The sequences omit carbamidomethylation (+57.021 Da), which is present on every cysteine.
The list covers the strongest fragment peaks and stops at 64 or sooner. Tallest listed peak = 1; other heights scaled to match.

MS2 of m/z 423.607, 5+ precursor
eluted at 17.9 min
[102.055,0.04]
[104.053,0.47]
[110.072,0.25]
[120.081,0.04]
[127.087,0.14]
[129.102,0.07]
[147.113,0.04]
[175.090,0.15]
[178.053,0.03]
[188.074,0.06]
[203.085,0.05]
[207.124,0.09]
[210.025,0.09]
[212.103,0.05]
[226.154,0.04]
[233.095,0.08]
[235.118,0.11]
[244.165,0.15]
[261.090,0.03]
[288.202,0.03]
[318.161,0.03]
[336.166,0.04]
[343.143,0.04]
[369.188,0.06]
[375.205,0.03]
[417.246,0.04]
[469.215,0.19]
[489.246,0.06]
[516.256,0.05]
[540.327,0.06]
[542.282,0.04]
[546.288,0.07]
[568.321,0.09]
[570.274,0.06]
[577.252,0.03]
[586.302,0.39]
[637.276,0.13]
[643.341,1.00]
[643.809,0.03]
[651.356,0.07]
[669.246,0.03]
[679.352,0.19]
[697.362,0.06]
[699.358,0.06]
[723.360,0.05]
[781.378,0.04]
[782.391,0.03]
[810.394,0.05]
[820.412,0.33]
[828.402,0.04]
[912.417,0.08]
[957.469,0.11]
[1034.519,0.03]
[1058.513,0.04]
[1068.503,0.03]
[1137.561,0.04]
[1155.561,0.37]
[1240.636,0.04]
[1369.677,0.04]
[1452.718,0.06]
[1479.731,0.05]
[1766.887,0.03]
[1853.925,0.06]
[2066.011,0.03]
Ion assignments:
102.06 → imm E
104.05 → imm M
110.07 → imm H
129.10 → y1-H2O
147.11 → y1
207.12 → int(HP-CO)
212.10 → int(PN)
226.15 → y2-H2O
233.10 → a2
235.12 → int(HP)
244.17 → y2
261.09 → b2
336.17 → int(PTH)
343.14 → int(PNM)
375.21 → y3
489.25 → y4
570.27 → b10-H2O++
577.25 → int(PHPNM)
586.30 → y5
643.81 → y11++
723.36 → y6
810.39 → b7-H2O
820.41 → y7
828.40 → b7
957.47 → y8
1058.51 → y9
1137.56 → y10-H2O
1155.56 → y10
1479.73 → y13-NH3
1766.89 → y15
1853.93 → y16
Call: MESNRPLMPTHPHPNMPK 99%
Theoretical neutral mass: 2113.0020 Da
Bond coverage: 13 of 17
From protein: Hemerythrin hhe cation binding subfamily protein (ACA1_272250, L8HFD2)
Position in protein: 141-158

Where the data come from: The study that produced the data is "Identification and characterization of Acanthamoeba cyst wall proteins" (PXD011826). The sample was sourced from Acanthamoeba castellanii str. Neff. Sample conditions: strain: Neff; material: purified mature cyst walls. The protein sample was treated with trypsin for digestion.